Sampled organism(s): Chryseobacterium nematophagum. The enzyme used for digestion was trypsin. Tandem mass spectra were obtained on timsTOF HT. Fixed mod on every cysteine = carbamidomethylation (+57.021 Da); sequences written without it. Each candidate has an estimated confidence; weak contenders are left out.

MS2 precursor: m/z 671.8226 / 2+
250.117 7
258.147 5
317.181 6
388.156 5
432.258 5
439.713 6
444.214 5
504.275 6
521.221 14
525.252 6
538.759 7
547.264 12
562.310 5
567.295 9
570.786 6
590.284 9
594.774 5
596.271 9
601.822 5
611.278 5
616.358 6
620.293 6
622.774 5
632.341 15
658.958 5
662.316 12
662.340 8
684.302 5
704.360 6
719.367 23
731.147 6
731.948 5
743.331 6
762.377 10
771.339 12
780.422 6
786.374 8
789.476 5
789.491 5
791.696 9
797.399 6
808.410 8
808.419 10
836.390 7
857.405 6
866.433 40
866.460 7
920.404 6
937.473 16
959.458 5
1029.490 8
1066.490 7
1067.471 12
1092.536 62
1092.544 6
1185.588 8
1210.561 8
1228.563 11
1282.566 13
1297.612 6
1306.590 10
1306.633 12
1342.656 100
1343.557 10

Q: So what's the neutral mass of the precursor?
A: Mass (neutral) 1341.631 Da, computed as (m/z − 1.00728) × 2.

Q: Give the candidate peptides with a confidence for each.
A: YSPEFSAEASVR, confident, 99%

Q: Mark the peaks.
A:
1092.536 y10
866.433 y8
719.367 y7
632.341 y6
590.284 y11^2+
258.147 int ASV
432.258 y4

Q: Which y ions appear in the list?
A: y4, y6, y7, y8, y10 and y11.

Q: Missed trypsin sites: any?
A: None.